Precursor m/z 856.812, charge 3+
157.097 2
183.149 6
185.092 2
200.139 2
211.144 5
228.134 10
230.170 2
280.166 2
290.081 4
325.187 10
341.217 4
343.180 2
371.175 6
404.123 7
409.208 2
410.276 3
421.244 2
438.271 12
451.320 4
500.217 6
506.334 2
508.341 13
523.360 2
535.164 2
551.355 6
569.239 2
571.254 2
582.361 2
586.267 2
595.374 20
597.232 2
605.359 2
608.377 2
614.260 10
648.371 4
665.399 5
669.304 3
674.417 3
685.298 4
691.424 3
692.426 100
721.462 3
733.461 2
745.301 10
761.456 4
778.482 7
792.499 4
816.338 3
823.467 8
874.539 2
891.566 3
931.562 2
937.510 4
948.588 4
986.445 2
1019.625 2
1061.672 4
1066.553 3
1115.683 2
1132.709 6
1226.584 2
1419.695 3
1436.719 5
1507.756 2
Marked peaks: 451.320: y1 +K(tmtpro) | 508.341: y2 +G | 595.374: y3 +S | 692.426: y4 +P | 823.467: y5 +M | 937.510: y6 +N | 1066.553: y7 +E | 1226.584: y8 +C(cam) | 1436.719: y10 +PL | 1507.756: y11 +A | 228.134: b2 +LN | 341.217: b3 +L | 438.271: b4 +P | 551.355: b5 +I | 665.399: b6 +N | 778.482: b7 +I | 891.566: b8 +I | 948.588: b9 +G | 1061.672: b10 +L | 1132.709: b11 +A | 674.417: y4-H2O | 1419.695: y10-NH3 | 421.244: b4-NH3 | 648.371: b6-NH3 | 761.456: b7-NH3 | 874.539: b8-NH3 | 931.562: b9-NH3 | 1115.683: b11-NH3 | 200.139: a2 | 410.276: a4 | 523.360: a5 | 157.097: int PS-CO | 183.149: int LP-CO | 185.092: int PS | 211.144: int LP | 290.081: int C(cam)E | 325.187: int NLP | 371.175: int PLC(cam) | 404.123: int C(cam)EN | 500.217: int PLC(cam)E | 535.164: int C(cam)ENM | 608.377: int PINIIG | 614.260: int PLC(cam)EN | 745.301: int PLC(cam)ENM
Candidate sequences:
1. LNLPINIIGLAPLC(cam)ENMPSGK(tmtpro) [confident, 99%]
PTMs: carbamidomethylation on C14 and a TMTpro tag on K21; Chemical formula: C108[13C]7H195N27[15N]2O32S2; Theoretical neutral mass: 2567.4140 Da; Intensity explained: 88%; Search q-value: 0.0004; Protein's organism: Rattus norvegicus; Measured neutral mass: 2567.414 Da; Stretches of unproven order: L1-N2, P12-L13

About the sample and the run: The sample is from Rattus norvegicus. Proteolysis: trypsin. Tandem mass spectra were obtained on Q Exactive HF.